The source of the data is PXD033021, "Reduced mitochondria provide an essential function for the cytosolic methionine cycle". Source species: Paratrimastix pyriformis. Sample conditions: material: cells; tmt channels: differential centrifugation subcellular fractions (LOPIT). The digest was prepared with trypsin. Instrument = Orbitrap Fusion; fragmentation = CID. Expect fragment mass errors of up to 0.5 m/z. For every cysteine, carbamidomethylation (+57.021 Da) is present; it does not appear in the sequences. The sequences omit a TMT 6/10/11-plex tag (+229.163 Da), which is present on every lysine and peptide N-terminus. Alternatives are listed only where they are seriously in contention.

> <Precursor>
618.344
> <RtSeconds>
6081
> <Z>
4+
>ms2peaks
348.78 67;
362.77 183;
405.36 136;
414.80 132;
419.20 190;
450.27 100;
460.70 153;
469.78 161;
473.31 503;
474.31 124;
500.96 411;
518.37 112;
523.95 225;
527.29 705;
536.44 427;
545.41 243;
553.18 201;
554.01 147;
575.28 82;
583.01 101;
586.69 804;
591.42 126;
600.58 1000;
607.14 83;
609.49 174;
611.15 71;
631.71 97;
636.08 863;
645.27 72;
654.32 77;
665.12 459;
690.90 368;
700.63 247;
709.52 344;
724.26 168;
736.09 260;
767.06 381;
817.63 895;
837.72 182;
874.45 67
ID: HEDLITDFAQATAGAAKPR [confident]
Chemical formula: C103[13C]8H178N28[15N]2O33
Theoretical neutral mass: 2469.3382 Da
Intensity explained: 47%
Backbone bonds with an ion: 8 of 18
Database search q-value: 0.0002
Precursor neutral mass: 2469.347 Da
Explained peaks:
  362.77 b4++
  500.96 y8++
  536.44 y9++
  600.58 y10++
  636.08 y11++
  700.63 y4 or b10++
  709.52 y12++
  736.09 b11++
  767.06 y13++
  817.63 y14++
  837.72 b5
  874.45 y15++